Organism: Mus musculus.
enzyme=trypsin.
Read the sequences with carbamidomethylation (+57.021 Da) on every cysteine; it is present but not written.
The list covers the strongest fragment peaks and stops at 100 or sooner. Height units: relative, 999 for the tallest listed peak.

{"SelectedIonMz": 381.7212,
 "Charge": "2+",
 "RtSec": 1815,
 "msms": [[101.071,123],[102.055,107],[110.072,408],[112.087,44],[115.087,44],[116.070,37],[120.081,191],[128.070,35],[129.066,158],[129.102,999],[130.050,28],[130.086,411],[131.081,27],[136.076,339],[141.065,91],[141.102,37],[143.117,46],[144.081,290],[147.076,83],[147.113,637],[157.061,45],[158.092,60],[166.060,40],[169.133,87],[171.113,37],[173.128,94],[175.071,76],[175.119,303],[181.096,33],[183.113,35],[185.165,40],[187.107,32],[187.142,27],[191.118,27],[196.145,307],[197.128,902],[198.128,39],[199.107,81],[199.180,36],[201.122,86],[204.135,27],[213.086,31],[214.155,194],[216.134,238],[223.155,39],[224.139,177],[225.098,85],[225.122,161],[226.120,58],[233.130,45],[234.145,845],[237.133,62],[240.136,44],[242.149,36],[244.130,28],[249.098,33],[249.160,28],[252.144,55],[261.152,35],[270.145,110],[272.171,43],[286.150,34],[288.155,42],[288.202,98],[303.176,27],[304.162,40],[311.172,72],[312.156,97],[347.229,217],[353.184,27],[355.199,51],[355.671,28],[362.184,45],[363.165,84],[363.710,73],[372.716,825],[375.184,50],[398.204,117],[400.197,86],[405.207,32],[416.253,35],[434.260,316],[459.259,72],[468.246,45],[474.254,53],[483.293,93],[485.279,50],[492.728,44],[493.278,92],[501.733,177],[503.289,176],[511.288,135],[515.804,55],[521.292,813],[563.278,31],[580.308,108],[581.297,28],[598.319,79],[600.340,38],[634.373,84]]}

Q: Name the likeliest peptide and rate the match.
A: QLSSLSK - 99%

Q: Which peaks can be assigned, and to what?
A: a1 (101.071), y1-H2O (129.102), y1-NH3 (130.086), int. SS-CO (147.076), y1 (147.113), int. SS-H2O (157.061), int. LS-CO (173.128), int. SS (175.071), int. LS-H2O (183.113), int. LS (201.122), a2 (214.155), y2-H2O (216.134), b2-H2O (224.139), b2-NH3 (225.122), y2 (234.145), b2 (242.149), y5-H2O++ (252.144), y5++ (261.152), int. LSS-H2O (270.145), int. LSS (288.155), b3-H2O (311.172), b3-NH3 (312.156), y3 (347.229), p-H2O++ (372.716), int. SSLS (375.184), b4-H2O (398.204), y4-H2O (416.253), y4 (434.260), b5-H2O (511.288), y5 (521.292), b6-H2O (598.319), y6 (634.373)